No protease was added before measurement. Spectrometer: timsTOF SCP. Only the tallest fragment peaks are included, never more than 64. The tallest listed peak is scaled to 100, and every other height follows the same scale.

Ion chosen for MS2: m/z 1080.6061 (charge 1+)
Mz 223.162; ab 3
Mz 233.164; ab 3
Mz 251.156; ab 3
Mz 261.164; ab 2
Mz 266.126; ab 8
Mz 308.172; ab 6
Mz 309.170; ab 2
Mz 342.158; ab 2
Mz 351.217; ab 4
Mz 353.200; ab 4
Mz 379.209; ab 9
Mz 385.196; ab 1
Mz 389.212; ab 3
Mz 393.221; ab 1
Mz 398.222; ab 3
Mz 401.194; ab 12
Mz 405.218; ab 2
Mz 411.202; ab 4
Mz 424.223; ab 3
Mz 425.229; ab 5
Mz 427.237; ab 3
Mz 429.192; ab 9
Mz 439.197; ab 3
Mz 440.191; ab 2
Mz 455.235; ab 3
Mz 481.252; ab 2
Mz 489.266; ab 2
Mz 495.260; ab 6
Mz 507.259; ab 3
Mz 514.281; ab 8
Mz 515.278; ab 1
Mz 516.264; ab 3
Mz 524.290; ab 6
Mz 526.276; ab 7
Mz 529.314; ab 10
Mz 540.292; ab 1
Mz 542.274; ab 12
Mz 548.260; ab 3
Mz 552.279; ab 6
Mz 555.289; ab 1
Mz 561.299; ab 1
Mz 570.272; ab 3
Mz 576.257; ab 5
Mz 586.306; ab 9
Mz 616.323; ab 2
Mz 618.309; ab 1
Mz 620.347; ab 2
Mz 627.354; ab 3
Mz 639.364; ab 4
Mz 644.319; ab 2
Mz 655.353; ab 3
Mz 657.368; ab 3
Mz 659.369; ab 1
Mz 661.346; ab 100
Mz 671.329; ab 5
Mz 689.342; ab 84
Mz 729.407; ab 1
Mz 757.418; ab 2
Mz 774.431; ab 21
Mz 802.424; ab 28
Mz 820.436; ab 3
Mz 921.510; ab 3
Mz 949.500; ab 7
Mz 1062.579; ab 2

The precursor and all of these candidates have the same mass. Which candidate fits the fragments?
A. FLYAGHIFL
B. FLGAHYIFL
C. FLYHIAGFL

Answer: A
Matched b and y ion counts: 9 for A, 7 for B and 7 for C.

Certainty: high, 99%
Identified fragments:
233.164: a2
261.164: y2-H2O
266.126: int. AGH
308.172: int. GHI
309.170: int. GHI 13C
379.209: int. AGHI
398.222: int. HIF
405.218: int. LYAG
424.223: b3
429.192: int. YAGH
455.235: int. GHIF
495.260: b4
524.290: a5
529.314: y4
552.279: b5
657.368: y6
661.346: a6
671.329: b6-H2O
689.342: b6
774.431: a7
802.424: b7
820.436: y7
921.510: a8
949.500: b8
1062.579: precursor-H2O